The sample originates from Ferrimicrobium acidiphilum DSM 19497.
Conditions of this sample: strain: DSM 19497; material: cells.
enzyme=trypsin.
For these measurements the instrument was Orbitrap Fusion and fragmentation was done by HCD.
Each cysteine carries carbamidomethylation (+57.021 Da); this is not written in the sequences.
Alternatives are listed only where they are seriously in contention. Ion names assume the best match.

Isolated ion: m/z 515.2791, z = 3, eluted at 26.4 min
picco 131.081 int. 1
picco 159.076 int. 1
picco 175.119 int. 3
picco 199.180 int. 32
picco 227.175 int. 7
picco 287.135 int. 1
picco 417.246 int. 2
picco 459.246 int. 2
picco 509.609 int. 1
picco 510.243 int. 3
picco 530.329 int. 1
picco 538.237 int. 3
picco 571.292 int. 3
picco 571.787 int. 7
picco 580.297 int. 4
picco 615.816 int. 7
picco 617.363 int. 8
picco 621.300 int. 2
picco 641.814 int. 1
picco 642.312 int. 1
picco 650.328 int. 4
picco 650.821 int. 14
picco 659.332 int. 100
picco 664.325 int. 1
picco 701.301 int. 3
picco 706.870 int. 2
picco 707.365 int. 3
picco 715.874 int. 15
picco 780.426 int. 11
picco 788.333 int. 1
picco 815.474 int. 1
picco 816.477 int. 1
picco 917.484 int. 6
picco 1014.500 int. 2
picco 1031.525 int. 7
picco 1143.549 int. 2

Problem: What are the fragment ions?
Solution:
175.119 y1 +R
417.246 y3 +LE
530.329 y4 +I
617.363 y5 +S
780.426 y6 +Y
917.484 y7 +H
459.246 y7 2+
1031.525 y8 +N
580.297 y9 2+ +Q
615.816 y10 2+ +A
659.332 y11 2+ +S
715.874 y12 2+ +I
227.175 b2 +LI
1014.500 b9
287.135 y2-NH3
571.292 y9-H2O 2+
571.787 y9-NH3 2+
650.328 y11-H2O 2+
650.821 y11-NH3 2+
706.870 y12-H2O 2+
707.365 y12-NH3 2+
199.180 a2
509.609 p-NH3 3+
131.081 SA-CO internal
159.076 SA internal

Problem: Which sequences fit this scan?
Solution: LISAQNHYSILER
Match probability: 99%

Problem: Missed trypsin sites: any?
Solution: None present.

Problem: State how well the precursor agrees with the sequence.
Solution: Using the theoretical m/z of 515.2791, one obtains an error of 0.0 ppm.

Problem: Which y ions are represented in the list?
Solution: y1, y3, y4, y5, y6, y7, y8, y9, y10, y11 and y12.

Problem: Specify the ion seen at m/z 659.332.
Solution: m/z 659.332 is labelled y11 2+, which refers to the last 11 residues (SAQNHYSILER), charge 2+.